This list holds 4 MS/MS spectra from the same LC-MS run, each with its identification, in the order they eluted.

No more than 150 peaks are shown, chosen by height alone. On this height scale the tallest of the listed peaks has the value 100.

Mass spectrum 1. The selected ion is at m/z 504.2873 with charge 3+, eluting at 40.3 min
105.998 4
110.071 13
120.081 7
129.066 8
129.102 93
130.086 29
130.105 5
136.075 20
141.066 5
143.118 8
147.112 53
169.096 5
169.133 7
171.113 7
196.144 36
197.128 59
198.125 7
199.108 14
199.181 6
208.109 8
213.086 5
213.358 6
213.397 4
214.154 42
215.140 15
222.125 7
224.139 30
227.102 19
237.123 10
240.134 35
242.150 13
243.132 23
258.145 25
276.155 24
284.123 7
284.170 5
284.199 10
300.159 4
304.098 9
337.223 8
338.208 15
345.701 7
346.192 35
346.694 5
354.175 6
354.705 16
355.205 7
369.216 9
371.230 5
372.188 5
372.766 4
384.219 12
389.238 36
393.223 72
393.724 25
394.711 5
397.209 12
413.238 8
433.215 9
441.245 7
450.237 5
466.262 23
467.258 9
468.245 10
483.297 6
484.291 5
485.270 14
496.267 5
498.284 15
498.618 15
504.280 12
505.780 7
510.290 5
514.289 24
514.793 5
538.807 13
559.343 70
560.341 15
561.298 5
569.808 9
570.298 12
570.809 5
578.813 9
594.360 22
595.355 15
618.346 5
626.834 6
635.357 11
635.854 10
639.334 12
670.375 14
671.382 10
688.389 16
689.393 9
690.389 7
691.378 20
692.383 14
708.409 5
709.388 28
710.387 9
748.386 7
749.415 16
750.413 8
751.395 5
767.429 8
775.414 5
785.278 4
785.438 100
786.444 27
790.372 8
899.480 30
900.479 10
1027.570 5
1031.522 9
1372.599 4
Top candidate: QLLEKNPEGILEK
Confidence in the match: 0.99
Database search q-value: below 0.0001
Measured neutral mass: 1509.840 Da
Order not shown by the fragments: Q1-L2, G9-I10
Peaks accounted for: y1 (147.112) | y2 (276.155) | y3 (389.238) | y5 (559.343) | y6 (688.389) | y7 (785.438) | y7^2 (393.223) | y8 (899.480) | y8^2 (450.237) | y9 (1027.570) | y9^2 (514.289) | y10^2 (578.813) | y11^2 (635.357) | b2 (242.150) | b11^2 (618.346) | y1-18 (129.102) | y1-17 (130.086) | y2-18 (258.145) | y3-18 (371.230) | y6-18 (670.375) | y7-18 (767.429) | y7-18^2 (384.219) | y8-18^2 (441.245) | y10-18^2 (569.808) | y10-17^2 (570.298) | y11-17^2 (626.834) | b2-18 (224.139) | b3-18 (337.223) | b3-17 (338.208) | b4-18 (466.262) | b5-18 (594.360) | b6-18 (708.409) | b6-17 (709.388) | b6-18^2 (354.705) | b8-17^2 (468.245) | b9-18^2 (496.267) | a2 (214.154) | precursor-18^3 (498.284) | precursor-17^3 (498.618) | internal-GI-28 (143.118) | internal-GI (171.113) | internal-PE-28 (199.108) | internal-LE-28 (215.140) | internal-PE (227.102) | internal-LE (243.132) | internal-PEG (284.123) | internal-EKN-18 (354.175) | internal-EKN (372.188) | internal-PEGI (397.209) | internal-EGIL (413.238) | internal-LEKN (485.270) | internal-PEGIL (510.290) | internal-PEGILE (639.334) | y1-18 iso1 (130.105) | b6-18^2 iso1 (355.205) | y7^2 iso1 (393.724) | y9^2 iso1 (514.793) | y5 iso1 (560.341) | y11^2 iso1 (635.854) | y6-18 iso1 (671.382) | y6 iso1 (689.393) | b6-17 iso1 (710.387) | y7 iso1 (786.444) | y8 iso1 (900.479)

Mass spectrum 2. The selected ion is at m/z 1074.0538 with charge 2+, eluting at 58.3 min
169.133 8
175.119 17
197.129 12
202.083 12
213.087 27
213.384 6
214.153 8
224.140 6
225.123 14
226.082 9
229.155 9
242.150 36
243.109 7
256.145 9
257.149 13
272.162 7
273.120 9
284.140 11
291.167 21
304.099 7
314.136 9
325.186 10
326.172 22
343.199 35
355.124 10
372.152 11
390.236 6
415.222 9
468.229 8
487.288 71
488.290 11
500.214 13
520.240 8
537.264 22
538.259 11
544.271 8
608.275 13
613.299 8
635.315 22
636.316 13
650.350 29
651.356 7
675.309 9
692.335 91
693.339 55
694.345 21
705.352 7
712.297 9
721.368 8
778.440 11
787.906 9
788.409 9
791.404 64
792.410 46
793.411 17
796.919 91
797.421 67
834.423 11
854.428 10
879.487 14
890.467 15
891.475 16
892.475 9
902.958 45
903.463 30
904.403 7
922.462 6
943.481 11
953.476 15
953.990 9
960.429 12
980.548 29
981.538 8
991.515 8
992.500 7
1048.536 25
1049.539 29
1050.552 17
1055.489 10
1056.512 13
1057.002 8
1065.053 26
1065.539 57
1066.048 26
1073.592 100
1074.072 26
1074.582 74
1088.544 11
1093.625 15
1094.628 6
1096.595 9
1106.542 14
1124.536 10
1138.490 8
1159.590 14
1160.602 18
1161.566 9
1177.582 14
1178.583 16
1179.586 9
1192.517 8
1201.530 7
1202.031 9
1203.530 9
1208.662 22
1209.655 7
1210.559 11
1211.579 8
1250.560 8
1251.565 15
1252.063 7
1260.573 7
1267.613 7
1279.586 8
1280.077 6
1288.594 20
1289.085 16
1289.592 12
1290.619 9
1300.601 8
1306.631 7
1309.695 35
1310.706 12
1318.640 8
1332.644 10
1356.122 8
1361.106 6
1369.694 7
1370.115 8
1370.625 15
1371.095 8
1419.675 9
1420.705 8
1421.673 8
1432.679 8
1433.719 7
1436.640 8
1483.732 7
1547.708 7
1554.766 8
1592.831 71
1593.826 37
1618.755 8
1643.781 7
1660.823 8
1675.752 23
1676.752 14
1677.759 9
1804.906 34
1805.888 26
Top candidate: QLTPDPWTDITTKYPVGSK
Confidence in the match: 0.99
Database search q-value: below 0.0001
Measured neutral mass: 2146.093 Da
Order not shown by the fragments: Q1-L2, P6-W7, G17-K19
Peaks accounted for: y3 (291.167) | y4 (390.236) | y5 (487.288) | y6 (650.350) | y7 (778.440) | y8 (879.487) | y9 (980.548) | y10 (1093.625) | y11 (1208.662) | y12 (1309.695) | y14 (1592.831) | y14^2 (796.919) | y15^2 (854.428) | y16 (1804.906) | y16^2 (902.958) | y17^2 (953.476) | b2 (242.150) | b3 (343.199) | b14 (1660.823) | y14-18^2 (787.906) | b2-18 (224.140) | b2-17 (225.123) | b3-18 (325.186) | b3-17 (326.172) | b5-18 (537.264) | b5-17 (538.259) | b14-17 (1643.781) | b18-17^2 (992.500) | a2 (214.153) | precursor-18^2 (1065.053) | precursor-17^2 (1065.539) | internal-PV-28 (169.133) | internal-PV (197.129) | internal-PD (213.087) | internal-PW-28 (256.145) | internal-PW (284.140) | internal-TPD (314.136) | internal-KYPV (488.290) | internal-DPWT (500.214) | internal-PWTDI (613.299) | internal-PDPWTD (712.297) | y6 iso1 (651.356) | y14-18^2 iso1 (788.409) | y14^2 iso1 (797.421) | y16^2 iso1 (903.463) | precursor-17^2 iso1 (1066.048) | y10 iso1 (1094.628) | y12 iso1 (1310.706) | y14 iso1 (1593.826)

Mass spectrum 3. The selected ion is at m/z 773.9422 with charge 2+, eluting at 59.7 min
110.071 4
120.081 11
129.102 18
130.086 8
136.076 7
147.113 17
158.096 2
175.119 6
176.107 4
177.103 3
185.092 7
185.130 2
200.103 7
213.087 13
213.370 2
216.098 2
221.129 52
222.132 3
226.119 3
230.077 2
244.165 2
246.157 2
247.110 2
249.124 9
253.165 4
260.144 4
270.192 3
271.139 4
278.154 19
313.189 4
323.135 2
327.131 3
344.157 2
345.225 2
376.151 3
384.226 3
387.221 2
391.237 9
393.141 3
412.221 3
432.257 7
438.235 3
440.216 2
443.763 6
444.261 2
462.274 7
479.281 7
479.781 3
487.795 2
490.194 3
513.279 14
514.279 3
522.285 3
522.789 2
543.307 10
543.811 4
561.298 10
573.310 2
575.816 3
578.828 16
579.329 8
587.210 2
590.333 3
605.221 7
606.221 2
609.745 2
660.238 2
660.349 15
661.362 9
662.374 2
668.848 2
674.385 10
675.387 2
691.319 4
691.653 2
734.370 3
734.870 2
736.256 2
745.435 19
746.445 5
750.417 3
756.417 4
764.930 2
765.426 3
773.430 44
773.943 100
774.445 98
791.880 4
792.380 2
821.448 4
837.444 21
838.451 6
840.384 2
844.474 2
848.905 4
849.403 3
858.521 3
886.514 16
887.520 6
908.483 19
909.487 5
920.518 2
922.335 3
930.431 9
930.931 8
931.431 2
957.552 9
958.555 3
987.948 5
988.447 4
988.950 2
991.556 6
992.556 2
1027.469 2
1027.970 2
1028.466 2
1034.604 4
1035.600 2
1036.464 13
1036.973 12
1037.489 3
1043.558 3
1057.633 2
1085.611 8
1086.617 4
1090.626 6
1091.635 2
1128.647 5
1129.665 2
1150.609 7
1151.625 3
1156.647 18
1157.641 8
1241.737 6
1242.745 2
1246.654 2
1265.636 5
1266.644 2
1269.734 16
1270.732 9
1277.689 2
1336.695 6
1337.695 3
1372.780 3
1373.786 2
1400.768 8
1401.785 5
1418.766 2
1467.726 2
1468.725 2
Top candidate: IRQDFLIAQALMK
Confidence in the match: 0.99
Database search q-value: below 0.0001
Measured neutral mass: 1545.870 Da
Order not shown by the fragments: I1-R2, Q3-D4
Peaks accounted for: y1 (147.113) | y2 (278.154) | y3 (391.237) | y4 (462.274) | y5 (590.333) | y9 (1034.604) | y11 (1277.689) | b2 (270.192) | b4 (513.279) | b5 (660.349) | b6^2 (387.221) | b7 (886.514) | b7^2 (443.763) | b8 (957.552) | b8^2 (479.281) | b9 (1085.611) | b9^2 (543.307) | b10 (1156.647) | b10^2 (578.828) | b11 (1269.734) | b12 (1400.768) | y1-18 (129.102) | y1-17 (130.086) | y2-18 (260.144) | y4-18 (444.261) | y5-17 (573.310) | b2-17 (253.165) | a7 (858.521) | a10 (1128.647) | a11 (1241.737) | a12 (1372.780) | precursor-18^2 (764.930) | precursor-17^2 (765.426) | precursor^2 (773.943) | internal-AQA (271.139) | internal-IAQ (313.189) | internal-IAQA (384.226) | imm. F (120.081) | b8^2 iso1 (479.781) | b4 iso1 (514.279) | b9^2 iso1 (543.811) | b10^2 iso1 (579.329) | precursor^2 iso1 (774.445) | b7 iso1 (887.520) | b8 iso1 (958.555) | y9 iso1 (1035.600) | b9 iso1 (1086.617) | b10 iso1 (1157.641) | a11 iso1 (1242.745) | b11 iso1 (1270.732) | a12 iso1 (1373.786)
Looks chimeric with: TFPDYNDMADNKAYLESVAR (3+), giving y1 (175.119) | y2 (246.157) | b2 (249.124) | y3 (345.225) | y4 (432.257) | y5 (561.298) | y6 (674.385) | y7 (837.444) | y8 (908.483) | y12 (1336.695) | y13 (1467.726)

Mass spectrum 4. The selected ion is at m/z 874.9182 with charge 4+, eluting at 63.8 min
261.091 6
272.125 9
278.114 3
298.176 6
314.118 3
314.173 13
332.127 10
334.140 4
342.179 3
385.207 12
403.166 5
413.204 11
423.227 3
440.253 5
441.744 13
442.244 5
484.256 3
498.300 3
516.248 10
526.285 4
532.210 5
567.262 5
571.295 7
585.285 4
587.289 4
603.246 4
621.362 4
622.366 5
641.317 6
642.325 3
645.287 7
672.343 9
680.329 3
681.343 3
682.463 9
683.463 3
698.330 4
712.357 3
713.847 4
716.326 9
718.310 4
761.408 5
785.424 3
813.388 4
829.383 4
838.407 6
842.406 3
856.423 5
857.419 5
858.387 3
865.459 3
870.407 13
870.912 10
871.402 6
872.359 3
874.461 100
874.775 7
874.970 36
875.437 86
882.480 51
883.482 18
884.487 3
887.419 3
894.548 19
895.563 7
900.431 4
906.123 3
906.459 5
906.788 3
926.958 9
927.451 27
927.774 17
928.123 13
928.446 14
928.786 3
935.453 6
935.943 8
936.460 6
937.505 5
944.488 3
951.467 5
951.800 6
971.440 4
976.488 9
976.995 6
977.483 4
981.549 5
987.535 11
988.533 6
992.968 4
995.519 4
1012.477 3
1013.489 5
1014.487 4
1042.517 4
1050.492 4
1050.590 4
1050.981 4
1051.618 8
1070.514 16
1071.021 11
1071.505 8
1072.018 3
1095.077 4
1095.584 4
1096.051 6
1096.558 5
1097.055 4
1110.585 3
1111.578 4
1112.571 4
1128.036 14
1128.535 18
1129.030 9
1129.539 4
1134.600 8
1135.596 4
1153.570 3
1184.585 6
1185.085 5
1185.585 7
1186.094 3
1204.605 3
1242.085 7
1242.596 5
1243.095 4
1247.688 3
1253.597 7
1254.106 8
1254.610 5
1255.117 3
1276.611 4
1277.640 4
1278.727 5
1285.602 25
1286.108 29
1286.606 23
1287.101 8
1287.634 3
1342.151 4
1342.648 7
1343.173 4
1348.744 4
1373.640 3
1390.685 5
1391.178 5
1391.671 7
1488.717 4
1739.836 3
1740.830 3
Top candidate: LAEAMEAPISDIDGMVIGGHSDTGM(+15.99)VPLTSHATR via the M+1 peak
Confidence in the match: 0.90
Measured neutral mass: 3495.644 Da (M+1 peak)
Order not shown by the fragments: L1-E3, G14-M15, G18-H20, S21-M25, A32-R34
Peaks accounted for: y4 (484.256) | y5 (571.295) | y6 (672.343) | y7 (785.424) | y8 (882.480) | y8^2 (441.744) | y9 (981.549) | y14 (1488.717) | y17 (1739.836) | y17^2 (870.407) | y18^2 (926.958) | y19^2 (976.488) | y21^2 (1070.514) | y22^2 (1128.036) | y23^2 (1184.585) | y24^2 (1242.085) | y25^2 (1285.602) | y25^3 (857.419) | y26^2 (1342.151) | y27^2 (1390.685) | y27^3 (927.451) | b3 (314.173) | b4 (385.207) | b5 (516.248) | b6 (645.287) | b7 (716.326) | b8 (813.388) | b10 (1013.489) | b31^3 (1050.492) | y8-17 (865.459) | y10-18 (1110.585) | y10-17 (1111.578) | y17-64^2 (838.407) | y19-64^2 (944.488) | y25-64^2 (1253.597) | y25-18^2 (1276.611) | b7-18 (698.330) | internal-ME (261.091) | internal-AEA (272.125) | internal-PIS (298.176) | internal-EAM-18 (314.118) | internal-EAM (332.127) | internal-AEAM (403.166) | internal-PISD (413.204) | internal-PISDI (526.285) | internal-PISDID (641.317) | y8^2 iso1 (442.244) | internal-PISDID iso1 (642.325) | y17^2 iso1 (870.912) | y8 iso1 (883.482) | y8 iso2 (884.487) | y19^2 iso1 (976.995) | b10 iso1 (1014.487) | y21^2 iso1 (1071.021) | y10-17 iso1 (1112.571) | y22^2 iso1 (1128.535) | y22^2 iso2 (1129.030) | y22^2 iso3 (1129.539) | y23^2 iso1 (1185.085) | y23^2 iso2 (1185.585) | y23^2 iso3 (1186.094) | y24^2 iso1 (1242.596) | y24^2 iso2 (1243.095) | y25-64^2 iso1 (1254.106) | y25-64^2 iso2 (1254.610) | y25-64^2 iso3 (1255.117) | y25^2 iso1 (1286.108) | y25^2 iso2 (1286.606) | y25^2 iso3 (1287.101) | y26^2 iso1 (1342.648) | y27^2 iso1 (1391.178) | y27^2 iso2 (1391.671) | y17 iso1 (1740.830)

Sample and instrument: The sample material stems from Maribacter sp. MAR_2009_72. Digestion of the proteins employed trypsin. Mass spectrometer: Q Exactive HF. Fragmentation method: HCD.